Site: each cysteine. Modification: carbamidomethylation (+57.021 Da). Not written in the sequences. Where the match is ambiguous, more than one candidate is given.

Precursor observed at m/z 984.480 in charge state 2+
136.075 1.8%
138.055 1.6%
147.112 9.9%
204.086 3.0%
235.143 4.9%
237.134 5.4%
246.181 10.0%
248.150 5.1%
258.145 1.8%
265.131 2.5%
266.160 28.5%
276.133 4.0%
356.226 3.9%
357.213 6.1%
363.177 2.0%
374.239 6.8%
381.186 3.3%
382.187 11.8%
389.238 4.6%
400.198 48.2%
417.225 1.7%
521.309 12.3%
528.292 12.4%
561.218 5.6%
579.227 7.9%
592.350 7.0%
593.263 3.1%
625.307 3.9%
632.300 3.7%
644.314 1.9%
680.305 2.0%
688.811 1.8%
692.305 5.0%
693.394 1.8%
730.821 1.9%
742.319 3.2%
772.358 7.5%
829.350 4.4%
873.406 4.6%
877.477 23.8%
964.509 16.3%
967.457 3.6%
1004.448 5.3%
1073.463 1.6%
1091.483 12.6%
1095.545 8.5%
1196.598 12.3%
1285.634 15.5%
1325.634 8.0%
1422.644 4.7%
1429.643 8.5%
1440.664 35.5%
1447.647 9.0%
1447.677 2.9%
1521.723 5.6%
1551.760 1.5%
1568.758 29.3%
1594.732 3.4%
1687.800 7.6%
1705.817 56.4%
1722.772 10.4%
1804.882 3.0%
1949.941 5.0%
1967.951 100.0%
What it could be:
1. YVHKDETMSPSTAFQVK (prob. 99%)
PTMs: none | Formula: C87H134N22O28S | Backbone bonds with an ion: 15 of 16 | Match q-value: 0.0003 | Organism: Homo sapiens | Residues whose order the peaks leave open: P10-S11
Peak labels: 147.112 (y1), 246.181 (y2), 374.239 (y3), 521.309 (y4), 592.350 (y5), 693.394 (y6), 877.477 (y8), 964.509 (y9), 1095.545 (y10), 1196.598 (y11), 1325.634 (y12), 1440.664 (y13), 1568.758 (y14), 1705.817 (y15), 1804.882 (y16), 400.198 (b3), 528.292 (b4), 772.358 (b6), 873.406 (b7), 1004.448 (b8), 1091.483 (b9), 688.811 (b12(2+)), 1447.647 (b13), 1594.732 (b14), 1722.772 (b15), 356.226 (y3-H2O), 357.213 (y3-NH3), 1422.644 (y13-H2O), 1687.800 (y15-H2O), 382.187 (b3-H2O), 625.307 (b5-H2O), 1073.463 (b9-H2O), 680.305 (b12-NH3(2+)), 1429.643 (b13-H2O), 235.143 (a2), 1967.951 (prec), 237.134 (int VH), 266.160 (int HK), 276.133 (int FQ), 381.186 (int HKD), 632.300 (int PSTAFQ), 136.075 (Imm-Y)

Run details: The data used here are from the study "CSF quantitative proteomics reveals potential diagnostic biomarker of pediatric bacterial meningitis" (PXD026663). The sample was obtained from Homo sapiens. Sample conditions: material: cerebrospinal fluid. The digest was prepared with trypsin. Mass spectrometer: Q Exactive. Fragments with a clear isotope pattern were recalculated as singly charged ions.